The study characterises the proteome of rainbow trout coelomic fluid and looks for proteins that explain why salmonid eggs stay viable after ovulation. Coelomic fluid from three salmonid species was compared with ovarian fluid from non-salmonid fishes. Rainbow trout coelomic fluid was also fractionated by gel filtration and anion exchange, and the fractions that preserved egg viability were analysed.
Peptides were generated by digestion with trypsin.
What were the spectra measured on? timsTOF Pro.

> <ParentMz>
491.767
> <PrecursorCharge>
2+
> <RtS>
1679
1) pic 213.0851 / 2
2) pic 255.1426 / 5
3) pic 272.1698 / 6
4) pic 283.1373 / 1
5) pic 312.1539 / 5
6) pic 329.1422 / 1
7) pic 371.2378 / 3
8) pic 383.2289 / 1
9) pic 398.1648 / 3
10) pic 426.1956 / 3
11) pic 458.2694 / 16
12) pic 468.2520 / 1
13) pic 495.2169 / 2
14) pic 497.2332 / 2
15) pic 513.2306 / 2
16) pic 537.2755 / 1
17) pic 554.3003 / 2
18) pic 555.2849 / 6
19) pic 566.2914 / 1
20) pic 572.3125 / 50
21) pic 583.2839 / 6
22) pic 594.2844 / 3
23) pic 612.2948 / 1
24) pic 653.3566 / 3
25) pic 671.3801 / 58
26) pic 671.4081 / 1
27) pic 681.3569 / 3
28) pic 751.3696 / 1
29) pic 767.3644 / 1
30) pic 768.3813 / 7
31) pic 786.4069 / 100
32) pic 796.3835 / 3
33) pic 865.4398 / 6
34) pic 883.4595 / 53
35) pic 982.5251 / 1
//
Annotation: 272.1698 [y2]; 371.2378 [y3]; 458.2694 [y4]; 572.3125 [y5]; 671.3801 [y6]; 786.4069 [y7]; 883.4595 [y8]; 312.1539 [b3]; 612.2948 [b6]; 255.1426 [y2-NH3]; 554.3003 [y5-H2O]; 555.2849 [y5-NH3]; 865.4398 [y8-H2O]; 594.2844 [b6-H2O]; 982.5251 [precursor]; 213.0851 [PD internal]; 329.1422 [DVN internal]; 426.1956 [PDVN internal]; 513.2306 [PDVNS internal]
Peptide call: VPDVNSVPR, probability 99%
Formula: C42H71N13O14; Calculated monoisotopic mass: 981.5243 Da; Share of listed intensity explained: 89%; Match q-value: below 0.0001; Measured neutral mass: 981.519 Da; Order not shown by the fragments: P8-R9